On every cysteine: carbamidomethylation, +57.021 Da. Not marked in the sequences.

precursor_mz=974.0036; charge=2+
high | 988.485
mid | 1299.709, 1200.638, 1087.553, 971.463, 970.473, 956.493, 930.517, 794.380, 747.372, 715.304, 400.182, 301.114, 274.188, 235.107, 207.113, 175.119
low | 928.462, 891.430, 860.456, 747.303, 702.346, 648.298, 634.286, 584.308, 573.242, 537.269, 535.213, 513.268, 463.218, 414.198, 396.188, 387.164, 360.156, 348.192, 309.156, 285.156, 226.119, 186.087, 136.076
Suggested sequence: AYIDGQVLVPPGYGQDVR
Match confidence: 99%
Chemical formula: C88H135N23O27 | Monoisotopic mass: 1945.9898 Da | Matched intensity: 79% | Bond coverage: 11 of 17 | Species: Homo sapiens
Peak assignments: y9 at 988.485 | y2 at 274.188 | y11 at 1200.638 | y10 at 1087.553 | y9-NH3 at 971.463 | y12 at 1299.709 | y9-H2O at 970.473 | b2 at 235.107 | b7 at 747.372 | DGQ internal at 301.114 | DGQV internal at 400.182 | a2 at 207.113 | y1 at 175.119 | y7 at 794.380 | imm(Y) at 136.076 | y8 at 891.430 | b6 at 648.298 | b3 at 348.192 | IDGQ internal at 414.198 | b4 at 463.218 | GQ internal at 186.087 | GQV internal at 285.156 | b8 at 860.456

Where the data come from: Sample origin: Homo sapiens. The sample: clinical group: histologically normal; time: adult; material: monocytes; extract: basic reversed-phase peptide fractionation; method: basic reversed-phase fractionation, LTQ Orbitrap Elite; fraction: 15. Fragmentation used: HCD.